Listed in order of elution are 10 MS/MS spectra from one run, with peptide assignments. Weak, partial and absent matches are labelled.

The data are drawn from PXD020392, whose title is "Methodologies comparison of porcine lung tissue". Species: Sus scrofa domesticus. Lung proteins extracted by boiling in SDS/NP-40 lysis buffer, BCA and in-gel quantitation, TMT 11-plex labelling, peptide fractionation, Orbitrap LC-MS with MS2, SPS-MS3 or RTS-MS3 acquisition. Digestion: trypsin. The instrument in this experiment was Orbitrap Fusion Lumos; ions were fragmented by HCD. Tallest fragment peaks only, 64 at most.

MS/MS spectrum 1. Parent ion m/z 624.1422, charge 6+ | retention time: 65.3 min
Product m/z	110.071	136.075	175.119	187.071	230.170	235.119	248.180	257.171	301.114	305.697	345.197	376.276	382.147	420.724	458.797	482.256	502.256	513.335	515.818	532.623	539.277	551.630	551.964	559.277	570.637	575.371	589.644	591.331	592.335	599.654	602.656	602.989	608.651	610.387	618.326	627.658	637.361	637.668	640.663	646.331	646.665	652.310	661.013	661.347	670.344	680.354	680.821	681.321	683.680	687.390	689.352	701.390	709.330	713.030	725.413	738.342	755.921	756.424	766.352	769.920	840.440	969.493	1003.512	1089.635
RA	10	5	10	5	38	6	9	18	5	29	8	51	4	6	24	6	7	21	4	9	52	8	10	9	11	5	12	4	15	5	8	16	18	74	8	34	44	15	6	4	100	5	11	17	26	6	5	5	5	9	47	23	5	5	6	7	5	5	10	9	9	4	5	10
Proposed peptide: (tmt)-LK(tmt)TDNAGDQHGGGGGGGAGAAGGGGGENYDDPHK(tmt) selected as M+1
Match probability: 0.99
Other candidates: none found
Precursor neutral mass: 3738.810 Da (M+1 peak)
Peak labels: 110.071 = immonium H | 136.075 = immonium Y | 187.071 = internal GE | 230.170 = tag ion | 235.119 = internal PH | 257.171 = y2²⁺ | 301.114 = internal DNA | 305.697 = y3²⁺ | 376.276 = y1 | 420.724 = y5²⁺ | 458.797 = b4²⁺ | 502.256 = y6²⁺ | 513.335 = y2 | 515.818 = b5²⁺ | 532.623 = b11³⁺ | 551.630 = b12³⁺ | 551.964 = b12³⁺ isotope | 559.277 = y7²⁺ | 570.637 = b13³⁺ | 589.644 = b14³⁺ | 608.651 = b15³⁺ | 610.387 = y3 | 627.658 = b16³⁺ | 637.361 = b8²⁺ | 646.665 = b17³⁺ | 652.310 = y9²⁺ | 670.344 = b18³⁺ | 680.821 = y10²⁺ | 681.321 = y10²⁺ isotope | 689.352 = b19³⁺ | 701.390 = b9²⁺ | 709.330 = y11²⁺ | 713.030 = b20³⁺ | 725.413 = y4 | 766.352 = y13²⁺ | 769.920 = b10²⁺ | 840.440 = y5 | 969.493 = b17²⁺ | 1003.512 = y6

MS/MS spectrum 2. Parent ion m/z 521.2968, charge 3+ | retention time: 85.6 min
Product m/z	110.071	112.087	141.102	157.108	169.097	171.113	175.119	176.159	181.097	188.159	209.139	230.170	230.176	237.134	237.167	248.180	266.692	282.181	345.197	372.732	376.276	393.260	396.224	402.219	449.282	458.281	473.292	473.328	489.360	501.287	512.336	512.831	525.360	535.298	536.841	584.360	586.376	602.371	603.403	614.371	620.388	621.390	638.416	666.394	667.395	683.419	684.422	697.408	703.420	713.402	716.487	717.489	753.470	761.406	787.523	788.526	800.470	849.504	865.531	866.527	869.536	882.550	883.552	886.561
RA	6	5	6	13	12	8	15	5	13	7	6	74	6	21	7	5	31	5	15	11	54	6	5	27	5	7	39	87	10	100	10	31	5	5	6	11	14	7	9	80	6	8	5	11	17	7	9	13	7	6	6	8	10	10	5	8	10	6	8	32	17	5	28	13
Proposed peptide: (tmt)-DGVLM(ox)PTEPK(tmt) selected as M+1
Match probability: 0.99
Other candidates: none found
Precursor neutral mass: 1560.869 Da (M+1 peak)
Peak labels: 230.170 = tag ion | 237.167 = y2²⁺ | 345.197 = b1 | 376.276 = y1 | 402.219 = b2 | 473.292 = a3 | 473.328 = y2 | 501.287 = b3 | 584.360 = y3-H2O | 586.376 = a4 | 602.371 = y3 | 614.371 = b4 | 697.408 = b5-CH4SO | 703.420 = y4 | 761.406 = b5 | 800.470 = y5

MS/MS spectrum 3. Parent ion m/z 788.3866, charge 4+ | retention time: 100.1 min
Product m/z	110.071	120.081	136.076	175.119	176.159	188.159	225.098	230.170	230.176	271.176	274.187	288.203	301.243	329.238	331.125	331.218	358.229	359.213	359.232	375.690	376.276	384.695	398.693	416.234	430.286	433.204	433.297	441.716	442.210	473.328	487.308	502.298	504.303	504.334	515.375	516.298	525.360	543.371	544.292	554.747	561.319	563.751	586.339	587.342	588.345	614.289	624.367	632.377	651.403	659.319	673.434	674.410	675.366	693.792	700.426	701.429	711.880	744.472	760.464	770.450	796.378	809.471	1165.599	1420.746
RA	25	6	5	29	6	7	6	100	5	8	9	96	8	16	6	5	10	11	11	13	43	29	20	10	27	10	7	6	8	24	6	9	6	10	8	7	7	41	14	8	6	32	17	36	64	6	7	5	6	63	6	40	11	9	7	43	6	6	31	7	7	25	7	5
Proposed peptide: (tmt)-EGQDHSQDMELVETRPSGDGTFQK(tmt) selected as M+1
Match probability: 0.99
Other candidates: none found
Precursor neutral mass: 3149.517 Da (M+1 peak)
Peak labels: 110.071 = immonium H | 120.081 = immonium F | 230.170 = tag ion | 331.125 = internal SQD | 331.218 = a1 | 359.213 = b1 | 376.276 = y1 | 398.693 = b5²⁺ | 416.234 = b2 | 433.204 = b6-H2O²⁺ | 442.210 = b6²⁺ | 487.308 = y2-NH3 | 504.334 = y2 | 516.298 = a3 | 544.292 = b3 | 554.747 = b8-H2O²⁺ | 563.751 = b8²⁺ | 651.403 = y3 | 659.319 = b4 | 693.792 = b10²⁺ | 711.880 = y11²⁺ | 796.378 = b5 | 809.471 = y5 | 1165.599 = y9

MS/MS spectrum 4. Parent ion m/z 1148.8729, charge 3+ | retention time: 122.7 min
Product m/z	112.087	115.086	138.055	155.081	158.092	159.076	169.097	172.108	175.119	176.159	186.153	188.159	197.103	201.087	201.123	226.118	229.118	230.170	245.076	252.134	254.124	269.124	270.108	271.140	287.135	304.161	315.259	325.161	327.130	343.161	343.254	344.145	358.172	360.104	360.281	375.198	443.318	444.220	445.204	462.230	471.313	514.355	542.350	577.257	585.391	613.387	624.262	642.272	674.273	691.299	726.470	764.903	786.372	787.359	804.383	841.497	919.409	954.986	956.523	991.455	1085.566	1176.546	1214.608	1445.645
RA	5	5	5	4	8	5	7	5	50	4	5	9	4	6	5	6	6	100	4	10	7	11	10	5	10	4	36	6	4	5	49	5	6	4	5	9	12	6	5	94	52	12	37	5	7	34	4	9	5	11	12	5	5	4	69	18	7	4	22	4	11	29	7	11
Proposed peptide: (tmt)-LQAALDDEEAGGRPAM(ox)EPGN(deam)GSLDLGGDSAER
Match probability: 0.90
Other candidates: none found
Precursor mass error: +0.5 ppm | Precursor neutral mass: 3443.597 Da
Peak labels: 112.087 = immonium R-NH3 | 155.081 = internal PG | 158.092 = y1-NH3 | 159.076 = internal SA | 169.097 = internal PA | 175.119 = y1 | 201.087 = internal EA | 201.123 = internal SL | 229.118 = internal LD | 230.170 = tag ion | 245.076 = internal DE | 270.108 = internal PGN(deam) | 271.140 = internal QAA | 287.135 = y2-NH3 | 304.161 = y2 | 315.259 = a1 | 327.130 = internal PGN(deam)G | 343.161 = internal DLGG | 343.254 = b1 | 344.145 = internal LDD | 358.172 = y3-NH3 | 360.104 = internal DDE | 375.198 = y3 | 443.318 = a2 | 444.220 = y4-H2O | 445.204 = y4-NH3 | 462.230 = y4 | 471.313 = b2 | 514.355 = a3 | 542.350 = b3 | 577.257 = y5 | 585.391 = a4 | 613.387 = b4 | 674.273 = y7-NH3 | 691.299 = y7 | 726.470 = b5 | 786.372 = y8-H2O | 787.359 = y8-NH3 | 804.383 = y8 | 841.497 = b6 | 919.409 = y9 | 956.523 = b7 | 1085.566 = b8 | 1176.546 = y12 | 1214.608 = b9 | 1445.645 = y15

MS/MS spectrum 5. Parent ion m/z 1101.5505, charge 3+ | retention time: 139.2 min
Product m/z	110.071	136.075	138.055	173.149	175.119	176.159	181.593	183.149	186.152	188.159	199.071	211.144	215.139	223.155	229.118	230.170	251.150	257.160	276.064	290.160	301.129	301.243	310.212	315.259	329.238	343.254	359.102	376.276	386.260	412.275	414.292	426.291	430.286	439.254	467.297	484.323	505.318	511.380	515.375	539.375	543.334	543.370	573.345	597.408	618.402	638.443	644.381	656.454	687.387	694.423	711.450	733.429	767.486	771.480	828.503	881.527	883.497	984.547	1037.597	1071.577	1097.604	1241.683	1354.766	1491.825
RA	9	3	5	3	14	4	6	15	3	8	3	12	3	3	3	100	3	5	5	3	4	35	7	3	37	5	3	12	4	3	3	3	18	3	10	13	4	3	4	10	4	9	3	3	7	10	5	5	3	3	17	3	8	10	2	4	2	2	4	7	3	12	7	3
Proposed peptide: (tmt)-VPIVENSEC(cam)DM(ox)QYHLGLSTGDNIPIVR selected as M+1
Match probability: 0.98
Other candidates: none found
Precursor neutral mass: 3301.630 Da (M+1 peak)
Peak labels: 110.071 = immonium H | 136.075 = immonium Y | 175.119 = y1 | 183.149 = internal PI-CO | 211.144 = internal PI | 223.155 = internal HL-CO | 229.118 = internal VE | 230.170 = tag ion | 251.150 = internal HL | 257.160 = y2-NH3 | 276.064 = internal C(cam)D | 301.129 = internal YH | 301.243 = a1 | 310.212 = internal PIV | 329.238 = b1 | 426.291 = b2 | 439.254 = internal PIVE | 467.297 = y4-NH3 | 484.323 = y4 | 511.380 = a3 | 539.375 = b3 | 597.408 = y5 | 638.443 = b4 | 694.423 = y6-NH3 | 711.450 = y6 | 767.486 = b5 | 881.527 = b6 | 883.497 = y8 | 984.547 = y9 | 1071.577 = y10 | 1097.604 = b8 | 1241.683 = y12 | 1354.766 = y13 | 1491.825 = y14

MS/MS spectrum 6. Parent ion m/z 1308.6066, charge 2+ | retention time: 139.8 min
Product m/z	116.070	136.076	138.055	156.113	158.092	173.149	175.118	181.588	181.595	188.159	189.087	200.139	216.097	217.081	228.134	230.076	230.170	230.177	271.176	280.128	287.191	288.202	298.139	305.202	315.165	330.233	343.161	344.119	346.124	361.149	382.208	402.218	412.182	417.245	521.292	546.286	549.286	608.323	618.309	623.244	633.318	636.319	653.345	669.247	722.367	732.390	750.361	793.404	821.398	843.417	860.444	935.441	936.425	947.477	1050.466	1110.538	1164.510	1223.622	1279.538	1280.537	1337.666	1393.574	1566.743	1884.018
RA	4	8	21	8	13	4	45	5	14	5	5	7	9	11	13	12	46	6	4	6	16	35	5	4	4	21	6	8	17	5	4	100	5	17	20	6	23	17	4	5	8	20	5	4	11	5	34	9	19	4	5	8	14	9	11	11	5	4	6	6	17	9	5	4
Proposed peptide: (tmt)-GDFSNANN(deam)NDNIYSQVSEELR
Match probability: 0.55
Other candidates: (tmt)-GDFSNAN(deam)NNDNIYSQVSEELR (prob. 0.45)
Same sequence; the site is what is uncertain.
Precursor neutral mass: 2615.199 Da
Peak labels (top candidate): 136.076 = immonium Y | 158.092 = y1-NH3 | 175.118 = y1 | 189.087 = internal SE-CO | 200.139 = internal NI-CO | 216.097 = internal SQ | 217.081 = internal SE | 228.134 = internal NI | 230.076 = internal NN(deam) | 230.170 = tag ion | 271.176 = y2-NH3 | 287.191 = b1 | 288.202 = y2 | 315.165 = internal SQV | 343.161 = internal DNI | 344.119 = internal NN(deam)N | 346.124 = internal SEE | 402.218 = b2 | 417.245 = y3 | 521.292 = a3 | 546.286 = y4 | 549.286 = b3 | 608.323 = a4 | 618.309 = b4-H2O | 633.318 = y5 | 636.319 = b4 | 722.367 = a5 | 732.390 = y6 | 750.361 = b5 | 793.404 = a6 | 821.398 = b6 | 843.417 = y7-NH3 | 860.444 = y7 | 935.441 = b7 | 947.477 = y8 | 1050.466 = b8 | 1110.538 = y9 | 1164.510 = b9 | 1223.622 = y10 | 1279.538 = b10 | 1280.537 = b10 isotope | 1337.666 = y11 | 1393.574 = b11 | 1566.743 = y13

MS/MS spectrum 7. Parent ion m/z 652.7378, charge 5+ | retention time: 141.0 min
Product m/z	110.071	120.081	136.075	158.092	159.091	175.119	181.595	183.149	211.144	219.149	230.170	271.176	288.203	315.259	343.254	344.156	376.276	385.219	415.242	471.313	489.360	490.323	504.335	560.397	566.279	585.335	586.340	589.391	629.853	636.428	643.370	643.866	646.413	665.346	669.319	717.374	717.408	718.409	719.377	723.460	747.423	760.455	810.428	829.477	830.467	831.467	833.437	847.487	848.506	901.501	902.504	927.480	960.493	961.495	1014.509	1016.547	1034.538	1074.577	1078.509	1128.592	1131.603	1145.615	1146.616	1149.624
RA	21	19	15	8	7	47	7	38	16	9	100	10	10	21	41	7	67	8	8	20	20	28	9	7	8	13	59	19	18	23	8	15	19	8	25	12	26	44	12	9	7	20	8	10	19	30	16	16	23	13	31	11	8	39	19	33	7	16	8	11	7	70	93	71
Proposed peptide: (tmt)-IFVGNSPAPIVFENTDLHSYVVM(ox)NHGR selected as M+1
Match probability: 0.90
Other candidates: none found
Precursor neutral mass: 3258.653 Da (M+1 peak)
Peak labels: 110.071 = immonium H | 120.081 = immonium F | 136.075 = immonium Y | 158.092 = y1-NH3 | 175.119 = y1 | 230.170 = tag ion | 315.259 = a1 | 343.254 = b1 | 490.323 = b2 | 566.279 = y5-CH4SO | 589.391 = b3 | 646.413 = b4 | 665.346 = y6-CH4SO | 760.455 = b5 | 829.477 = b6-H2O | 830.467 = b6-NH3 | 831.467 = b6-NH3 isotope | 847.487 = b6 | 927.480 = y8-CH4SO | 1014.509 = y9-CH4SO | 1078.509 = y9

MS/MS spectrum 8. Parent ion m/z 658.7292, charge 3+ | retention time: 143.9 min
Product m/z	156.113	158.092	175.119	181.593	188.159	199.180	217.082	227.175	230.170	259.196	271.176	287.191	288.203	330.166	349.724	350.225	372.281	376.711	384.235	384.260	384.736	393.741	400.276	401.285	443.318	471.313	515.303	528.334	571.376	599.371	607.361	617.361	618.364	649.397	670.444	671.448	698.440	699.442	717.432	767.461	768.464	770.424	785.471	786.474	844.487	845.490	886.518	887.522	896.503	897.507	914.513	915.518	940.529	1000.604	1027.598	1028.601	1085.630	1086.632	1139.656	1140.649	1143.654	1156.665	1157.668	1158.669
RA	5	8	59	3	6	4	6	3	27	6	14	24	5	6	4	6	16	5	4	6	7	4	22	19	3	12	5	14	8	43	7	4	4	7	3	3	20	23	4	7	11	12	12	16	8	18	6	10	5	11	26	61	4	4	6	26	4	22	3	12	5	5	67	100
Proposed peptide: (tmt)-AVDPSAVALVTLGSSK(tmt) selected as M+1
Match probability: 0.30
Other candidates: (tmt)-EVK(tmt)MGARLLQDVR selected as M+1 (prob. 0.05); something else (prob. 0.65)
The evidence is split between these peptides.
Precursor neutral mass: 1973.166 Da (M+1 peak)
Peak labels (top candidate): 230.170 = tag ion | 372.281 = a2 | 400.276 = b2 | 515.303 = b3 | 607.361 = y4 | 770.424 = b6 | 940.529 = b8

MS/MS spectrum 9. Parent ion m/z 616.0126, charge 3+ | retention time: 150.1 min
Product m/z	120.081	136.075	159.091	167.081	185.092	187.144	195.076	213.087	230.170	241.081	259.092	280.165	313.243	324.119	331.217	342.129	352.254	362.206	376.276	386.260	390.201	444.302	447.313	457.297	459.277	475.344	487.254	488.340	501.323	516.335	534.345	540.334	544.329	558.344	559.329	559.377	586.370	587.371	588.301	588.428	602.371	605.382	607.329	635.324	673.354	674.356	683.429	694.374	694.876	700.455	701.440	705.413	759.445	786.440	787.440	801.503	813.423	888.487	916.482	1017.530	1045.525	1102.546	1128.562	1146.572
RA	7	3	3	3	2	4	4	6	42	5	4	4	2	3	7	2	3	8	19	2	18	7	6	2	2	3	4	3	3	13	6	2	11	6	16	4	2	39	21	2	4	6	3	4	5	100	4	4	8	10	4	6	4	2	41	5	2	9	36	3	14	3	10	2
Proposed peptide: not identified
Precursor neutral mass: 1845.016 Da

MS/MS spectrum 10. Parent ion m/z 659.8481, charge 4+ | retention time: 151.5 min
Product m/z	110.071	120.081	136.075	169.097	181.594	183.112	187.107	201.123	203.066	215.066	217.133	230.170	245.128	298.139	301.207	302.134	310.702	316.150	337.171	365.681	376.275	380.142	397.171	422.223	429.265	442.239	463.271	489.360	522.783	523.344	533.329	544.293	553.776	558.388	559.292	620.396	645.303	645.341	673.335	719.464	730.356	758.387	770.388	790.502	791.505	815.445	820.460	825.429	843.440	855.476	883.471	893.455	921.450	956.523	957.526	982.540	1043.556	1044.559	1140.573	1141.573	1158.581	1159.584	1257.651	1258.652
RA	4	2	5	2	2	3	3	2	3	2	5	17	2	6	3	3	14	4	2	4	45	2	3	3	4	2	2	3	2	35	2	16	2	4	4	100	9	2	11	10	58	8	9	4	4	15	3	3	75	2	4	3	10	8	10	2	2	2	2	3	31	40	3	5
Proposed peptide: (tmt)-EEAPNLVYMVTGNPASDEIK(tmt) selected as M+1
Match probability: 0.85
Other candidates: something else (prob. 0.15)
Precursor neutral mass: 2635.363 Da (M+1 peak)
Peak labels: 136.075 = immonium Y | 230.170 = tag ion | 376.275 = y1 | 489.360 = y2 | 559.292 = b3 | 770.388 = b5 | 820.460 = y5 | 855.476 = a6 | 883.471 = b6 | 982.540 = b7